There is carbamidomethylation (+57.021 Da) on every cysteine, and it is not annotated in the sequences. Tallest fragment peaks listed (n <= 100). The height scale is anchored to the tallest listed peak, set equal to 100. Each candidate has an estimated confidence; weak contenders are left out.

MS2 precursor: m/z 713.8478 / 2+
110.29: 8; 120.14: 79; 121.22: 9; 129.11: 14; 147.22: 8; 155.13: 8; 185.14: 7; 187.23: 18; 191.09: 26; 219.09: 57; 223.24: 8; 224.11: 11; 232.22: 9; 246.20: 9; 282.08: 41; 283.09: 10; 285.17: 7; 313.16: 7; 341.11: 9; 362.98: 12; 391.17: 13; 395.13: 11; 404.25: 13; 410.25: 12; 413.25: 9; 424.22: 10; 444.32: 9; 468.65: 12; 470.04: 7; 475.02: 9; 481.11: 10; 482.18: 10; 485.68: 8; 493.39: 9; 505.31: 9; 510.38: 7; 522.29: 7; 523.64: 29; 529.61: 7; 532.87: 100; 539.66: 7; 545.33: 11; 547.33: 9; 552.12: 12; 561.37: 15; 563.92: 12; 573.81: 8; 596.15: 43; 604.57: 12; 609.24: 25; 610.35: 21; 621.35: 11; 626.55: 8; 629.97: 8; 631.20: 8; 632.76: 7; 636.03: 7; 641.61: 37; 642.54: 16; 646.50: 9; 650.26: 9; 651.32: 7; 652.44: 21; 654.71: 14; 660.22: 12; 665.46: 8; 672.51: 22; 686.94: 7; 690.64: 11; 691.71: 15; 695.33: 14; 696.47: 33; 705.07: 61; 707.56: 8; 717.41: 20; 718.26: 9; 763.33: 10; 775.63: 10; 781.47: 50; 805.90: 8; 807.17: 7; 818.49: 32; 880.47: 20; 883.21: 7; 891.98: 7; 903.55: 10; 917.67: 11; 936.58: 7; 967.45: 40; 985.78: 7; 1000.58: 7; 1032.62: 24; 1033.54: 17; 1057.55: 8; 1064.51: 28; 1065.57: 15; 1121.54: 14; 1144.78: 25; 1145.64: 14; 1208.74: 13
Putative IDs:
#1 FASGPSVEM[+15.9949]TGTVK (0.99)
Formula: C61H99N15O22S
Theoretical neutral mass: 1425.6810 Da
Explained intensity: 33%
Cleavages seen: 11 of 13
Precursor neutral mass: 1425.681 Da
Stretches of unproven order: F1-A2, G11-T12
Ion assignments: y10++ at 532.87, p-H2O++ at 705.07, b2 at 219.09, y7 at 781.47, y9 at 967.45, y10 at 1064.51, a2 at 191.09, y6 at 652.44, y8 at 880.47, y11++ at 561.37, y10 13C at 1065.57, y1-H2O at 129.11, y11 at 1121.54, y4 at 404.25, y7++ at 391.17, y7-H2O at 763.33, b6 at 547.33, y2 at 246.20, y5 at 505.31, y1 at 147.22

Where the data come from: The specimen is from Methylorubrum extorquens PA1. Sample conditions: strain: PA1; material: bacterial cells. Proteins were subjected to digestion with trypsin. Peptides were fragmented with HCD and the spectra were recorded on Orbitrap Fusion. MS2 resolution: low (0.5 m/z tolerance).